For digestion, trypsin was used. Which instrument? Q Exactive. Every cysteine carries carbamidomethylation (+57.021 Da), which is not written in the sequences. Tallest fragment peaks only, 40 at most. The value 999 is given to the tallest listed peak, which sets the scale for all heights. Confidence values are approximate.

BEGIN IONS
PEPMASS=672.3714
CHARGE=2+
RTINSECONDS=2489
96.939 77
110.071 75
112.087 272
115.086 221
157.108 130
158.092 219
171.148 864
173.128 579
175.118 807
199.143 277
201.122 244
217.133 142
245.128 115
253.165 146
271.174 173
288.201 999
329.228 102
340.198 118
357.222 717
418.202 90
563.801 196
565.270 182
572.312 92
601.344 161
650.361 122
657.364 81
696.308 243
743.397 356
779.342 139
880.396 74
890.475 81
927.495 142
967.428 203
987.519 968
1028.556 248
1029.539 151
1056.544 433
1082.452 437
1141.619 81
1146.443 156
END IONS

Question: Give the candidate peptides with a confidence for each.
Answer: SLRPFPTQELR
How sure: firm
Alternative assignments: none close

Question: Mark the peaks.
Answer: y2+ at 288.20, y8+ at 987.52, y1+ at 175.12, b3+ at 357.22, a2+ at 173.13, b9+ at 1056.54, y6+ at 743.40, Imm-R-NH3 at 112.09, b2+ at 201.12, y1-NH3+ at 158.09, y9-NH3++ at 563.80, y2-NH3+ at 271.17, b5+ at 601.34, b8+ at 927.50, int(PF-CO) at 217.13, y1-H2O+ at 157.11, b3-NH3+ at 340.20, int(PF) at 245.13, a3+ at 329.23, y9++ at 572.31, y7+ at 890.48
Likely interfering peptide: VVDSTM[Oxidation]MFNER, charge 2, m/z 672.80; its peaks: b2+ at 199.14, y3+ at 418.20, y4+ at 565.27, y5+ at 696.31, y9+ at 1146.44